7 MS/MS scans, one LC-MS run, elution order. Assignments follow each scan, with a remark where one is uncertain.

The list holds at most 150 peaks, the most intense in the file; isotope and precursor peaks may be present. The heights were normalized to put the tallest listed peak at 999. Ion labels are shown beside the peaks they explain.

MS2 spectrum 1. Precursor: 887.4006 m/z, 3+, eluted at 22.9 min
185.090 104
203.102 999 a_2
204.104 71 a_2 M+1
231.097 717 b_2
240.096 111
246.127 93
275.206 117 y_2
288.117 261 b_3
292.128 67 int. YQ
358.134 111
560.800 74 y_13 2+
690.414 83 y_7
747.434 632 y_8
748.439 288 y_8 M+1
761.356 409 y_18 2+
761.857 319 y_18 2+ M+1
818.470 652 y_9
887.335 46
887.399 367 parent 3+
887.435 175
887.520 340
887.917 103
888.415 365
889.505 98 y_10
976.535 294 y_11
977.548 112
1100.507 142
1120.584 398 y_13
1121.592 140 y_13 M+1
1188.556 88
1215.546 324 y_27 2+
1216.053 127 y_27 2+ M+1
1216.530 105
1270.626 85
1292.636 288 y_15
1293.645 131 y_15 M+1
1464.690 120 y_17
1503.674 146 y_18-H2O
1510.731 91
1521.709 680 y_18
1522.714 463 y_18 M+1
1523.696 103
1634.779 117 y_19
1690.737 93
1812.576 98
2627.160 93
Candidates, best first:
- TEGSSGSYQEIGGN[+0.9840]GDGSSAAGGSGTIKK | fairly high, 85%
Modifications: deamidation on N14
Matched intensity: 77%
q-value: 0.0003
Precursor neutral mass: 2659.180 Da

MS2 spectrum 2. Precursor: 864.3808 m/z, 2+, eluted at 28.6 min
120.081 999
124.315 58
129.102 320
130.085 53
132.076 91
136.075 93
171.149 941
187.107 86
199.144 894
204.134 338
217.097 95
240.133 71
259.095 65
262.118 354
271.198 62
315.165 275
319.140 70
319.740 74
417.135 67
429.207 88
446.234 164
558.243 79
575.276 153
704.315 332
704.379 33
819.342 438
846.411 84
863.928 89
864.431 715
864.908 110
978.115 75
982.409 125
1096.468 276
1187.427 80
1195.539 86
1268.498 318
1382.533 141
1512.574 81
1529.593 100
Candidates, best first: unidentified
Precursor neutral mass: 1726.747 Da

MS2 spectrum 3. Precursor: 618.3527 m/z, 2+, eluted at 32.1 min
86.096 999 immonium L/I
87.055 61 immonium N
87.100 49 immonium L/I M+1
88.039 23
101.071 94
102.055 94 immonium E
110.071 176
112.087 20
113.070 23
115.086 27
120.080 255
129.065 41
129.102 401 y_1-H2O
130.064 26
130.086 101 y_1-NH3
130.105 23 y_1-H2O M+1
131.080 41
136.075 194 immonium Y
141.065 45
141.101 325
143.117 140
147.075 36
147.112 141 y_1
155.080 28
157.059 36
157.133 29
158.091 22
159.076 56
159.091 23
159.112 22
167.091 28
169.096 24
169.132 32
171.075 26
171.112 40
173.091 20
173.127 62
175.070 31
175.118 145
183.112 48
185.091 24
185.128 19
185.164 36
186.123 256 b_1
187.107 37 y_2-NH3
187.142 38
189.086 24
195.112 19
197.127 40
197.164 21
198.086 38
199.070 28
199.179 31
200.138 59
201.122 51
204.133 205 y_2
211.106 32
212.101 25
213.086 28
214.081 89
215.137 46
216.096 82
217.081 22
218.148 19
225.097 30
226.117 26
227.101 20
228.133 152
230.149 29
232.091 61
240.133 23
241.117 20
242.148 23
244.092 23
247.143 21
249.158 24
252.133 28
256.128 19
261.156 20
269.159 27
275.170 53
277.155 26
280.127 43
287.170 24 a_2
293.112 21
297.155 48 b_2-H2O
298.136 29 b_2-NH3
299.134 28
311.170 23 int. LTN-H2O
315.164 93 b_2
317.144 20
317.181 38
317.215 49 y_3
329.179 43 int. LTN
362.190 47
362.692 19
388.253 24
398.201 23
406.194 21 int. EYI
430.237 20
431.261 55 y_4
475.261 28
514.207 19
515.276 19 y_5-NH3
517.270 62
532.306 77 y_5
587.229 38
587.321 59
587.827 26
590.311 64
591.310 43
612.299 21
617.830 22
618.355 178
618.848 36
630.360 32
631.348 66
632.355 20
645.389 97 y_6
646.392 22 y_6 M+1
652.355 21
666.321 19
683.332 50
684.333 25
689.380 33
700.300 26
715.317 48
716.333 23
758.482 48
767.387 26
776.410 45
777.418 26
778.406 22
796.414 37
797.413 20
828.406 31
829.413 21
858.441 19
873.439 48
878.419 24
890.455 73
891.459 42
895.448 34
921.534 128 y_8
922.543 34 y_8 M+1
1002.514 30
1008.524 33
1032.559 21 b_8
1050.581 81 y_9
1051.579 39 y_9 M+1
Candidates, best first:
- [+57.0215]-KEYILTNLGK | fairly high, 85%
Modifications: carbamidomethylation on the N-terminus
Matched intensity: 40%
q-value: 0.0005
Precursor neutral mass: 1234.691 Da

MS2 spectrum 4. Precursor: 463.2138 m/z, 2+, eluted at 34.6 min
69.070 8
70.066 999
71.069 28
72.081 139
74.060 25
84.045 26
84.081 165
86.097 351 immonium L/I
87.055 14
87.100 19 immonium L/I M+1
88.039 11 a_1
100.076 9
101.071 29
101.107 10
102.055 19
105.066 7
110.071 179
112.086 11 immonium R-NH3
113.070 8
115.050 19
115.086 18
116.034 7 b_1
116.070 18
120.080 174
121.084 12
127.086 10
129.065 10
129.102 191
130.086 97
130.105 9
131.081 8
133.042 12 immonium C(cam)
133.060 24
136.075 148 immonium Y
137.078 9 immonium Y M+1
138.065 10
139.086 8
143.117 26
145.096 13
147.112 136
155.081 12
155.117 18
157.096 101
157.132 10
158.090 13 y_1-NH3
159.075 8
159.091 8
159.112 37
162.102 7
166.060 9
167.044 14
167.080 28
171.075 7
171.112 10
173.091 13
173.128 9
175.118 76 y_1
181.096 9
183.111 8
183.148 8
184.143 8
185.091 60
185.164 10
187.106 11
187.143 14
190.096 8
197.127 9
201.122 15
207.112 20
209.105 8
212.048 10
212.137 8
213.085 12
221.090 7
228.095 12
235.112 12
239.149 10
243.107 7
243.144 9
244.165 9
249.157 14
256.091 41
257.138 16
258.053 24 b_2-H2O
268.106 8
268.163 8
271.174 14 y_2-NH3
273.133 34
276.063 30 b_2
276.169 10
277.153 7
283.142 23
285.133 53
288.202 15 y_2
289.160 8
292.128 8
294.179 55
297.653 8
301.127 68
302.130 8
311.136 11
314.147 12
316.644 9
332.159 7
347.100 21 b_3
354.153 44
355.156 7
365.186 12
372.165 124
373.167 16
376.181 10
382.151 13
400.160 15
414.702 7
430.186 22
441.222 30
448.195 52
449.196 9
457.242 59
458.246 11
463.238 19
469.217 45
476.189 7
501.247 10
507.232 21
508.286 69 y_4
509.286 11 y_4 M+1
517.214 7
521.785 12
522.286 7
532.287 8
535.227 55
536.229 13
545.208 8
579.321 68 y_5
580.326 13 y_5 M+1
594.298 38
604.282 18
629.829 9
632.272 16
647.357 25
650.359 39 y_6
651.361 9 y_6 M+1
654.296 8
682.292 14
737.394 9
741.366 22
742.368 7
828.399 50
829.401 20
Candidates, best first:
- [+27.9949]-SC[+57.0215]AAGYIR | medium, 70%
Precursor neutral mass: 924.413 Da

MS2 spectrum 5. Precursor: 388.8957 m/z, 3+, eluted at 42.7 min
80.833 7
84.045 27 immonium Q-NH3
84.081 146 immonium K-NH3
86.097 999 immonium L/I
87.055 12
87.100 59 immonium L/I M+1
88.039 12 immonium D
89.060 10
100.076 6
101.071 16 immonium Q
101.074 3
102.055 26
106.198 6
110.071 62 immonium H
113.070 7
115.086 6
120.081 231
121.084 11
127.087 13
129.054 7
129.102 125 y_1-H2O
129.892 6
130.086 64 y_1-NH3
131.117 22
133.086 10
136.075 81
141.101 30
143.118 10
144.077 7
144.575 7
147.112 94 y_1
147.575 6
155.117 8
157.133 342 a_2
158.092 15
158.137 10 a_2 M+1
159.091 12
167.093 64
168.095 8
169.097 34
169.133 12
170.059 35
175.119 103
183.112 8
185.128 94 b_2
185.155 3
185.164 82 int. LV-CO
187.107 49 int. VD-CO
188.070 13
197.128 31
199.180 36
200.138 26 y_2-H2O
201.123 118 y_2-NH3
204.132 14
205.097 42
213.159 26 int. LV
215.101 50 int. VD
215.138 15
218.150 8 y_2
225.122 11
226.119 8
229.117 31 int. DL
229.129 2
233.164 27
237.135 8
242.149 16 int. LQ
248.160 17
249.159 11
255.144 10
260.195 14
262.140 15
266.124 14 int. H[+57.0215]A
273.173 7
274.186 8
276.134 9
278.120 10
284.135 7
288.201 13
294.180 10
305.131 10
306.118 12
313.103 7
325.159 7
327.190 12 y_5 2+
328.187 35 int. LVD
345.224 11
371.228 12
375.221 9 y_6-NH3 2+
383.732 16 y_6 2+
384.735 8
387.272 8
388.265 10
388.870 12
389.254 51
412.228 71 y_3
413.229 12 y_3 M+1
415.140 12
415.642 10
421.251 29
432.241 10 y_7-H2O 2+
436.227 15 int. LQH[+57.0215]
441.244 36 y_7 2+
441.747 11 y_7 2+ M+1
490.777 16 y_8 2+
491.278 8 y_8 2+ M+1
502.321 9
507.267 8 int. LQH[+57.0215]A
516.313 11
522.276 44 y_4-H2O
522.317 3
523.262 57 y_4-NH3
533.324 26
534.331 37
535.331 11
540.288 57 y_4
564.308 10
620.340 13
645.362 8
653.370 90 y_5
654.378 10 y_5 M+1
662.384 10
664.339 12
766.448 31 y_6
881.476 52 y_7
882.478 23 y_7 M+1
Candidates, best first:
- ALVDLLQH[+57.0215]AK | medium, 75%
Precursor neutral mass: 1163.665 Da

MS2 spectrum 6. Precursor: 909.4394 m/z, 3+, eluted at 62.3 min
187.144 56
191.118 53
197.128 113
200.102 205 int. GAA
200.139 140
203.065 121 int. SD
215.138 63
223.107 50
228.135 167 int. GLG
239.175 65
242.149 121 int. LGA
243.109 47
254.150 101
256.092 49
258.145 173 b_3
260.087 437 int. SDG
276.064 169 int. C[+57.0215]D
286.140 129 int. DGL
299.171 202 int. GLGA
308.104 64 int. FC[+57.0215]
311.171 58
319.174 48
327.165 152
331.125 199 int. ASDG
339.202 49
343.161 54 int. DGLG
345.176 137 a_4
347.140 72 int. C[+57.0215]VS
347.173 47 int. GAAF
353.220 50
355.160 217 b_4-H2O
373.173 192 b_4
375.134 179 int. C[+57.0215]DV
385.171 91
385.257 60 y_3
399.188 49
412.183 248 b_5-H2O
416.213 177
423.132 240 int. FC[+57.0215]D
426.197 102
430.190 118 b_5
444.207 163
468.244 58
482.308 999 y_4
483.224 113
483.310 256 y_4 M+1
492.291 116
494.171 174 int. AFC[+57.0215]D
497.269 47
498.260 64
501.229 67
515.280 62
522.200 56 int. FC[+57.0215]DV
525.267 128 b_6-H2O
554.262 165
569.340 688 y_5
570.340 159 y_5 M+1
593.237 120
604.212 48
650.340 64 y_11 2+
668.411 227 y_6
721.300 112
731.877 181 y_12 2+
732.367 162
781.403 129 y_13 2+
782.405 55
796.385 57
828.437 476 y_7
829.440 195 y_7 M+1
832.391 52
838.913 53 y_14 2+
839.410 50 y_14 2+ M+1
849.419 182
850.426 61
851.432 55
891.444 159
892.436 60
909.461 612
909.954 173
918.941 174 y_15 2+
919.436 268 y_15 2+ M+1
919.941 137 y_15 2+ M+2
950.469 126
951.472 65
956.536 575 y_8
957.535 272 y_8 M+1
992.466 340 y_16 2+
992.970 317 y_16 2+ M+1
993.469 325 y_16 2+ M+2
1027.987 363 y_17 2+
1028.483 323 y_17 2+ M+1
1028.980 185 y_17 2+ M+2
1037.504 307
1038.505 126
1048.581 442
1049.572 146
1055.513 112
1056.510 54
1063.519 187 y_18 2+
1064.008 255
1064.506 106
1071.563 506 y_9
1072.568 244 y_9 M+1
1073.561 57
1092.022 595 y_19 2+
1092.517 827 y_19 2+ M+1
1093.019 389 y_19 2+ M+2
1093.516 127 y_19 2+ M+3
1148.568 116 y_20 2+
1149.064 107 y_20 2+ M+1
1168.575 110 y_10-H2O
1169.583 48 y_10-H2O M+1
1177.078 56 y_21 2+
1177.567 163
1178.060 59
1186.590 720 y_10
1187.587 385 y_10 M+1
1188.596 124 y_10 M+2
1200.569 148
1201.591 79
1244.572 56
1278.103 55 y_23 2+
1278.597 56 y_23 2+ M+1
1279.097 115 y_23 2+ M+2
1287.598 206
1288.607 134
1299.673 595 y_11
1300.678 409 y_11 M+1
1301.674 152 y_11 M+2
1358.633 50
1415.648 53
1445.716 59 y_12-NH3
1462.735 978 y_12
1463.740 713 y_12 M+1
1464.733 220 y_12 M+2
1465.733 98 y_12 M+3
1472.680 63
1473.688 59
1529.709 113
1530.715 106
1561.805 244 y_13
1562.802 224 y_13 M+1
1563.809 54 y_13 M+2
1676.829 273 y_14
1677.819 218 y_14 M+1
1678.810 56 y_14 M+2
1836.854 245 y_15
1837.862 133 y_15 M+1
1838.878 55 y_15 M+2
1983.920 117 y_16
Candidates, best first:
- VASDGLGAAFC[+57.0215]DVYLDDKC[+57.0215]VSPPLR picked at isotope +1 | high, 99%
Modifications: carbamidomethylation on C11 and carbamidomethylation on C19
Matched intensity: 73%
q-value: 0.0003
Precursor neutral mass: 2725.296 Da (M+1 peak)

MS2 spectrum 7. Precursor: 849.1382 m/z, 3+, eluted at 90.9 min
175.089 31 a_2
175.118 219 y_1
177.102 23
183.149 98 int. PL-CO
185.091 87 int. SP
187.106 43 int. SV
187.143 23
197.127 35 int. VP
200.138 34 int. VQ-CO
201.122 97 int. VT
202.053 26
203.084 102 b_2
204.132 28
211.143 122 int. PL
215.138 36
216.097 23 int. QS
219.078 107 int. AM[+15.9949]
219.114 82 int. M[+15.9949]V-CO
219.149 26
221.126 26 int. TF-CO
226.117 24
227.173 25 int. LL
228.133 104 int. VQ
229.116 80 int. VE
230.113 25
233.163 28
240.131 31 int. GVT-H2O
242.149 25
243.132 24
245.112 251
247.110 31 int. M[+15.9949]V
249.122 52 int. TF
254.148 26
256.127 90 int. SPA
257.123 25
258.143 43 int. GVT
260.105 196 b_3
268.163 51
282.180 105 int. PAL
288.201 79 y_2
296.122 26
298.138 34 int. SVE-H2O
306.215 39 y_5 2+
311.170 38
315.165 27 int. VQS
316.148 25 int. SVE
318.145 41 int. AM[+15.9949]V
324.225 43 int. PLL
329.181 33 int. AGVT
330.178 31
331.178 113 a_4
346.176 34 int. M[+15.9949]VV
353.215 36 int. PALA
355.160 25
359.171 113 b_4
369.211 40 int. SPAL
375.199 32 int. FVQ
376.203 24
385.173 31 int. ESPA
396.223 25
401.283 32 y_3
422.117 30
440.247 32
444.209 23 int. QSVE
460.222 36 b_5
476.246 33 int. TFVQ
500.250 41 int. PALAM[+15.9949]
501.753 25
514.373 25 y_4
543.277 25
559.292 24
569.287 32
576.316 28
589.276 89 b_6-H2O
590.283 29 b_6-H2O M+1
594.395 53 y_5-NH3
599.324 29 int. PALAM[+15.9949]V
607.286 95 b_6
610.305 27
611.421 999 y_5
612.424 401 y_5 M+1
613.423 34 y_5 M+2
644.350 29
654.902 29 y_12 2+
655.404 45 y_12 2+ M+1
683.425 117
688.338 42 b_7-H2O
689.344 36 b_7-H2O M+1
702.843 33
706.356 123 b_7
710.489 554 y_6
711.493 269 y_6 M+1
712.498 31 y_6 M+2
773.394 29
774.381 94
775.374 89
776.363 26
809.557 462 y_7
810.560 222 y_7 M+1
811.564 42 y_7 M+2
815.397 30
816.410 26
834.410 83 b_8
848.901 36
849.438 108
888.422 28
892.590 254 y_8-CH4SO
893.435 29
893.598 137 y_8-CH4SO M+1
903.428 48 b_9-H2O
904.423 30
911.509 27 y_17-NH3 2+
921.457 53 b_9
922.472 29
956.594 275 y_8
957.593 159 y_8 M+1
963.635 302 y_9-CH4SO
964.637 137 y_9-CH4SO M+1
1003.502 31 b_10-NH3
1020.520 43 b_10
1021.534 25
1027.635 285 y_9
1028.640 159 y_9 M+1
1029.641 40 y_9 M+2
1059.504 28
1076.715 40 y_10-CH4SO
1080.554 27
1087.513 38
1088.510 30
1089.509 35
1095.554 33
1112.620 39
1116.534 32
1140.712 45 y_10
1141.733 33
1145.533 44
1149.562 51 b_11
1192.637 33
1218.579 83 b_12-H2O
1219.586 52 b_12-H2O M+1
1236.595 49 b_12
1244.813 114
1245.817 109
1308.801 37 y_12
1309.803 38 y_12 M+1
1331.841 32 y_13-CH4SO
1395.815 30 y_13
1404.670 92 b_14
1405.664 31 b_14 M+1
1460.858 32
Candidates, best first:
- MAGVTFVQSVESPALAM[+15.9949]VVPLLLR picked at isotope +1 | high, 99%
Modifications: oxidation on M17
Matched intensity: 79%
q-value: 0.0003
Precursor neutral mass: 2544.393 Da (M+1 peak)

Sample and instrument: The sample analysed here came from Phaeodactylum tricornutum. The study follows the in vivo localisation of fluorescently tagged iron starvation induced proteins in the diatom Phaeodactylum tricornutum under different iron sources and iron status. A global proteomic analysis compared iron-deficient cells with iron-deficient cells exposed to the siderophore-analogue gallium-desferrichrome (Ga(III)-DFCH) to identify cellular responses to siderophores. Sample conditions: material: cells. Digestion was done with trypsin. MS instrument: Q Exactive Plus.